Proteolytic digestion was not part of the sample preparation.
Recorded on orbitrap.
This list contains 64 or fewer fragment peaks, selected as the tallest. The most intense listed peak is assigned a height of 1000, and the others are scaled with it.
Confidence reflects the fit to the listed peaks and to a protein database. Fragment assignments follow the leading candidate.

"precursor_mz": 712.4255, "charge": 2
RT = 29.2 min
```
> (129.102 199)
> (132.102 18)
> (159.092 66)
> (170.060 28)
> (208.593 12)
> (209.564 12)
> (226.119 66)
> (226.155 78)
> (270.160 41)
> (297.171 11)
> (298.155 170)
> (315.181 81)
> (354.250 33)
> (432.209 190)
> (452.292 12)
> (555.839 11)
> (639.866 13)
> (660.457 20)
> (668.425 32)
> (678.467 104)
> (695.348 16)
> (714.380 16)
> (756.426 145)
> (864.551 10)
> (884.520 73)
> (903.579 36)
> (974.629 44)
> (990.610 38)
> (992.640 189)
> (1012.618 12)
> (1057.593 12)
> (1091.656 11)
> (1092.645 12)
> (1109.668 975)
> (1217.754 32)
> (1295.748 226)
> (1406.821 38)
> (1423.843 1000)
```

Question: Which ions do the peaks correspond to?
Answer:
432.209: y4
756.426: y7
884.520: y8
1012.618: y9
1109.668: y10
1295.748: y11
315.181: b2
668.425: b5
992.640: b8
1217.754: b10
1091.656: y10-H2O
1092.645: y10-NH3
639.866: y11-NH3²⁺
297.171: b2-H2O
298.155: b2-NH3
974.629: b8-H2O
1423.843: precursor
226.119: internal PQ
226.155: internal PK
354.250: internal PKK
678.467: internal PKKPKV
159.092: imm W

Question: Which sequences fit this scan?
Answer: KWPKKPKVPQST (99%)

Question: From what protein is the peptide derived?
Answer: Ribosomal L1 domain-containing protein 1 (RSL1D1, O76021), residues 479 to 490.